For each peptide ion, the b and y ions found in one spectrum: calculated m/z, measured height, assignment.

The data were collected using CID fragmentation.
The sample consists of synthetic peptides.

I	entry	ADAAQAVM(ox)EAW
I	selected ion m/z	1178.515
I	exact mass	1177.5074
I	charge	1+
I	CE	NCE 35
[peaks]
(528.241, 2) = b6
(552.212, 2) = y4
(627.310, 11) = b7
(651.281, 2) = y5
(722.318, 4) = y6
(774.345, 8) = b8
(850.376, 5) = y7
(903.388, 27) = b9
(921.413, 3) = y8
(974.425, 100) = b10
(992.451, 5) = y9
(1107.478, 2) = y10

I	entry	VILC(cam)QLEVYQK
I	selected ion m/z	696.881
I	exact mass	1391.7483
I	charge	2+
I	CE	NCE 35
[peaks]
(213.160, 6) = b2
(275.171, 5) = y2
(326.244, 6) = b3
(438.235, 46) = y3
(486.274, 4) = b4
(534.263, 12) = y8²⁺
(537.303, 31) = y4
(590.805, 100) = y9²⁺
(614.333, 8) = b5
(647.347, 7) = y10²⁺
(666.346, 31) = y5
(727.417, 13) = b6
(779.430, 22) = y6
(856.460, 21) = b7
(907.488, 31) = y7
(955.528, 38) = b8
(1067.519, 46) = y8
(1118.591, 12) = b9
(1180.603, 53) = y9
(1246.650, 13) = b10

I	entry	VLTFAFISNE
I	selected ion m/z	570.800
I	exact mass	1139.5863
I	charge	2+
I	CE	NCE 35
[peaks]
(213.160, 1) = b2
(262.103, 4) = y2
(314.207, 6) = b3
(349.135, 45) = y3
(461.276, 5) = b4
(462.219, 95) = y4
(532.313, 21) = b5
(609.288, 18) = y5
(679.381, 100) = b6
(680.325, 37) = y6
(792.465, 65) = b7
(827.393, 4) = y7
(879.497, 9) = b8
(928.441, 3) = y8
(993.540, 7) = b9

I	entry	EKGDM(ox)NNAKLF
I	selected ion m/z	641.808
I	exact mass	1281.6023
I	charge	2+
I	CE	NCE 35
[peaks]
(279.170, 22) = y2
(407.265, 11) = y3
(430.193, 13) = b4
(478.302, 7) = y4
(484.729, 7) = y8²⁺
(502.727, 11) = b9²⁺
(513.240, 4) = y9²⁺
(559.269, 100) = b10²⁺
(577.229, 22) = b5
(592.345, 9) = y5
(706.388, 4) = y6
(805.315, 4) = b7
(853.424, 13) = y7
(876.352, 17) = b8
(1004.447, 28) = b9
(1025.472, 20) = y9

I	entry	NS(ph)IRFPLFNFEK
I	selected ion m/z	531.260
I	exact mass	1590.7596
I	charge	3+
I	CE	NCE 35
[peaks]
(269.137, 2) = y4²⁺
(276.155, 3) = y2
(282.049, 5) = b2
(342.671, 19) = y5²⁺
(349.655, 13) = b5²⁺
(395.133, 1) = b3
(398.181, 14) = b6²⁺
(423.224, 10) = y3
(447.740, 25) = y7²⁺
(454.723, 18) = b7²⁺
(521.274, 5) = y8²⁺
(537.267, 16) = y4
(551.234, 4) = b4
(585.279, 1) = b9²⁺
(599.324, 36) = y9²⁺
(655.866, 29) = y10²⁺
(658.813, 2) = b10²⁺
(684.335, 100) = y5
(698.302, 20) = b5
(723.334, 3) = b11²⁺
(739.366, 12) = y11²⁺
(797.419, 15) = y6
(894.472, 6) = y7
(908.439, 5) = b7

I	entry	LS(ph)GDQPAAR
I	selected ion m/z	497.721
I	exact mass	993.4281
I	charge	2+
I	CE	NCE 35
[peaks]
(175.119, 12) = y1
(207.627, 2) = y4²⁺
(246.156, 11) = y2
(271.656, 6) = y5²⁺
(281.090, 10) = b2
(317.193, 6) = y3
(329.169, 3) = y6²⁺
(338.111, 1) = b3
(357.680, 5) = y7²⁺
(414.246, 100) = y4
(441.179, 21) = y8²⁺
(453.138, 36) = b4
(542.305, 35) = y5
(581.197, 40) = b5
(657.331, 6) = y6
(678.249, 7) = b6
(714.353, 23) = y7
(749.287, 2) = b7
(820.324, 7) = b8
(881.351, 9) = y8

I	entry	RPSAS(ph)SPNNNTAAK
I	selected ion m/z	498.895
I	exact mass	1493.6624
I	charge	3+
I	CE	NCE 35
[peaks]
(218.150, 2) = y2
(254.161, 7) = b2
(289.187, 2) = y3
(382.160, 2) = b7²⁺
(390.235, 5) = y4
(415.212, 100) = y8²⁺
(439.182, 12) = b8²⁺
(458.728, 11) = y9²⁺
(504.278, 5) = y5
(553.225, 5) = b10²⁺
(579.229, 6) = b5
(603.749, 12) = b11²⁺
(618.321, 17) = y6
(621.262, 2) = y12²⁺
(639.267, 2) = b12²⁺
(666.261, 29) = b6
(674.786, 8) = b13²⁺
(732.363, 2) = y7
(829.416, 3) = y8

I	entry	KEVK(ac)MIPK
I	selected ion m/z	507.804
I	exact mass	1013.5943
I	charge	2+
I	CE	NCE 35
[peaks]
(147.113, 2) = y1
(244.166, 56) = y2
(258.145, 5) = b2
(357.250, 10) = y3
(379.236, 1) = y6²⁺
(386.225, 1) = b6²⁺
(434.752, 2) = b7²⁺
(443.757, 2) = y7²⁺
(488.290, 7) = y4
(527.319, 4) = b4
(658.396, 22) = y5
(757.464, 37) = y6
(771.443, 100) = b6
(868.496, 8) = b7
(886.507, 67) = y7

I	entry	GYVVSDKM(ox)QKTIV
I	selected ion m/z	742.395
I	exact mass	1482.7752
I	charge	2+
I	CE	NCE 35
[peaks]
(221.092, 5) = b2
(320.160, 35) = b3
(375.195, 2) = b7²⁺
(419.229, 10) = b4
(432.255, 2) = y7²⁺
(460.313, 7) = y4
(489.768, 3) = y8²⁺
(506.261, 4) = b5
(512.742, 3) = b9²⁺
(533.284, 5) = y9²⁺
(576.790, 13) = b10²⁺
(582.818, 16) = y10²⁺
(621.288, 10) = b6
(627.313, 33) = b11²⁺
(632.352, 10) = y11²⁺
(683.855, 100) = b12²⁺
(735.407, 3) = y6
(749.383, 2) = b7
(863.502, 10) = y7
(896.418, 5) = b8
(978.529, 6) = y8
(1024.477, 13) = b9
(1065.561, 21) = y9
(1152.572, 20) = b10
(1164.629, 4) = y10

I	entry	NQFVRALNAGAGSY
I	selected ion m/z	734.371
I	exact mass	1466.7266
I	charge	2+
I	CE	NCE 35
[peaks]
(243.109, 8) = b2
(390.177, 19) = b3
(397.172, 18) = y4
(454.193, 2) = y5
(472.259, 3) = b8²⁺
(489.246, 17) = b4
(490.251, 3) = y10²⁺
(507.778, 3) = b9²⁺
(525.230, 38) = y6
(536.288, 10) = b10²⁺
(539.786, 3) = y11²⁺
(600.318, 10) = b12²⁺
(613.320, 5) = y12²⁺
(639.273, 7) = y7
(643.834, 55) = b13²⁺
(645.347, 60) = b5
(677.349, 10) = y13²⁺
(716.384, 74) = b6
(752.357, 1) = y8
(823.394, 18) = y9
(829.468, 2) = b7
(943.511, 80) = b8
(979.496, 40) = y10
(1014.548, 1) = b9
(1071.569, 100) = b10
(1078.564, 19) = y11
(1199.628, 3) = b12
(1225.632, 28) = y12
(1286.660, 1) = b13

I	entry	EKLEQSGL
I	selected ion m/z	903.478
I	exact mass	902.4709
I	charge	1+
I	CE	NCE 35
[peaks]
(258.145, 14) = b2
(276.155, 10) = y3
(371.229, 63) = b3
(404.214, 56) = y4
(500.271, 71) = b4
(533.257, 27) = y5
(628.330, 100) = b5
(646.341, 73) = y6
(715.362, 95) = b6
(772.384, 89) = b7
(774.436, 54) = y7

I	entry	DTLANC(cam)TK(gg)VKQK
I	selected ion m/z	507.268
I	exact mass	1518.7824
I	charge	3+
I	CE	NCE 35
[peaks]
(217.082, 11) = b2
(330.166, 4) = b3
(372.740, 2) = y5²⁺
(401.203, 3) = b4
(423.264, 2) = y6²⁺
(515.246, 3) = b5
(560.301, 25) = y8²⁺
(595.819, 82) = y9²⁺
(652.361, 100) = y10²⁺
(675.277, 2) = b6
(687.346, 1) = b11²⁺
(702.885, 3) = y11²⁺
(744.473, 1) = y5